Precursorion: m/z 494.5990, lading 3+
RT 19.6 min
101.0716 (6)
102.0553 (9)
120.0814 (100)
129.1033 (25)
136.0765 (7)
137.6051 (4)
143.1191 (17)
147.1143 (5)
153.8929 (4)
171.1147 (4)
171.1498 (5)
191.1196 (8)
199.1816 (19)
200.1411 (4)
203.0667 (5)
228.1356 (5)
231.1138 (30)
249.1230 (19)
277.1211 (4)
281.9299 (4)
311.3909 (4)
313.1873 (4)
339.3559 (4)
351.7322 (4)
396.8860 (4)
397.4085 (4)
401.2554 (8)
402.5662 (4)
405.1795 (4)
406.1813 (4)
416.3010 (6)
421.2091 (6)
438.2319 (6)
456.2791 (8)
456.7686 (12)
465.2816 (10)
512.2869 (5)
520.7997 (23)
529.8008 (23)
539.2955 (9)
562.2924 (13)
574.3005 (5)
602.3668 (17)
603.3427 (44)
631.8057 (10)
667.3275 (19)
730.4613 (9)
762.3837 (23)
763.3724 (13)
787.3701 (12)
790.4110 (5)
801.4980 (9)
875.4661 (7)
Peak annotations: 101.0716 immonium Q; 102.0553 a1; 120.0814 immonium F; 129.1033 y1-H2O; 147.1143 y1; 200.1411 y3-NH3 2+; 249.1230 a2; 277.1211 b2; 401.2554 y7 2+; 405.1795 int(FEQ); 406.1813 b3-H2O; 416.3010 y3; 456.2791 y8-H2O 2+; 456.7686 y8-NH3 2+; 465.2816 y8 2+; 520.7997 y9-H2O 2+; 529.8008 y9 2+; 602.3668 y5; 603.3427 y10 2+; 730.4613 y6; 801.4980 y7
Match: EFFEQAKGELRK (prob. 99%)
Formula: C67H104N18O20 | Precursor mass error: +5.2 ppm | Intensity explained: 56% | Backbone bonds with an ion: 8 of 11 | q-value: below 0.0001

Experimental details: Digested with trypsin. Tandem mass spectra were obtained on Orbitrap Exploris 480 by means of HCD fragmentation.